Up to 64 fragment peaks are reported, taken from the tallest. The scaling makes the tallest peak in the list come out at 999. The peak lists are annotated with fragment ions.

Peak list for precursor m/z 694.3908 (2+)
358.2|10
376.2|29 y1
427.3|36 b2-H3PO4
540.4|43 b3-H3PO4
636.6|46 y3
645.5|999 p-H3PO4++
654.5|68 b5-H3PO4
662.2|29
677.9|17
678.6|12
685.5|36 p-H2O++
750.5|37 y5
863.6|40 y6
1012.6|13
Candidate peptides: {"[TMT6plex]-QS[Phospho]LGGFLK[TMT6plex]": 0.99}
Modified residues: a TMT 6/10/11-plex tag on the N-terminus, phosphorylation on S2 and a TMT 6/10/11-plex tag on K8; Elemental formula: C55[13C]8H105N12[15N]2O18P; Bond coverage: 4 of 7; Taxon: Mus musculus; Neutral mass: 1386.767 Da; Order not shown by the fragments: Q1-S2, F6-L7

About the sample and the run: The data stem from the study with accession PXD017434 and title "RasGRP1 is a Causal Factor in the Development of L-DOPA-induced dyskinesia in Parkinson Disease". Sample species: Mus musculus. Sample details: material: striatum; treatment: L-DOPA; extract: phosphopeptide enrichment (Fe-NTA). Digestion of the proteins employed trypsin. Spectra from Orbitrap Fusion, fragmentation method CID. Fragment tolerance: 0.5 m/z.